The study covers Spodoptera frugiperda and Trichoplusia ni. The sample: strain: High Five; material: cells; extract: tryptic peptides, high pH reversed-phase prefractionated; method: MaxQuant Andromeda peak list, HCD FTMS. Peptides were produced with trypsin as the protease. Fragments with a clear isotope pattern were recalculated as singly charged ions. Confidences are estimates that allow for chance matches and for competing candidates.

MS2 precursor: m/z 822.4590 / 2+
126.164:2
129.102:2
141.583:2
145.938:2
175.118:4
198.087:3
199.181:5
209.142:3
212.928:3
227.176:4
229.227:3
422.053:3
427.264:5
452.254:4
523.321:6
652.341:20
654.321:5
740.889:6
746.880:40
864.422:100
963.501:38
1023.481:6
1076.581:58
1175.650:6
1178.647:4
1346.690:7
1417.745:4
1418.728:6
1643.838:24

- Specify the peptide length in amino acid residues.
  16 residues long.

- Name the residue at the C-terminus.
  R (arginine).

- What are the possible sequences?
  LLAGNVLVPDAATYAR - 0.99

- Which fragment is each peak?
  175.118 = y1 | 652.341 = y6 | 864.422 = y8 | 963.501 = y9 | 1076.581 = y10 | 1175.650 = y11 | 1346.690 = y13 | 1417.745 = y14 | 227.176 = b2 | 452.254 = b5-NH3 | 199.181 = a2

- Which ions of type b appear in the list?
  b2.

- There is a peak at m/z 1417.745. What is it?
  The ion y14 gives the peak at m/z 1417.745; it corresponds to the last 14 residues (AGNVLVPDAATYAR), charge 1+.

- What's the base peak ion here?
  The peak at m/z 864.422 comes from y8, that is, the last 8 residues (PDAATYAR), charge 1+.